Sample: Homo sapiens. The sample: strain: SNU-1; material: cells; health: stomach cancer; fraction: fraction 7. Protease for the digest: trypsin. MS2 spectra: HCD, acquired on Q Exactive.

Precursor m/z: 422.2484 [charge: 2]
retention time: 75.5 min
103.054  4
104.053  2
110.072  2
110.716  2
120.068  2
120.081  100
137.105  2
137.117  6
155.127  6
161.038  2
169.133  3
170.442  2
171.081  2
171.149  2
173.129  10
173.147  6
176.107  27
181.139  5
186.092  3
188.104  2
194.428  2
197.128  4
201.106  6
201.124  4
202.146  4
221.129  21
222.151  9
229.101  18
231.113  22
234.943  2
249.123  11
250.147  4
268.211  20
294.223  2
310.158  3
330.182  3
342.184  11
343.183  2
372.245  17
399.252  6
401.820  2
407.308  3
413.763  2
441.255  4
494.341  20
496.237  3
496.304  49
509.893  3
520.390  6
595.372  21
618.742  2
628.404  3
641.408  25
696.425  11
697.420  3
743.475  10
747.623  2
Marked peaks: 155.127 y(1) | 268.211 y(2) | 399.252 y(3) | 496.304 y(4) | 595.372 y(5) | 696.425 y(6) | 249.123 b(2) | 137.117 y(1)-H2O | 231.113 b(2)-H2O | 330.182 b(3)-H2O | 221.129 a(2) | 169.133 int VP-CO | 173.129 int TV-CO | 197.128 int VP | 201.106 int PM-CO | 201.124 int TV | 229.101 int PM | 342.184 int PML | 441.255 int VPML | 104.053 immonium M | 120.081 immonium F
Peptide: FTVPMLK(+8) (0.99)
Modifications: a heavy SILAC label on K7 | Calculated mass: 842.4815 Da | Explained intensity: 64% | Backbone bonds with an ion: 6 of 6 | Neutral mass: 842.482 Da | Order taken from the database: none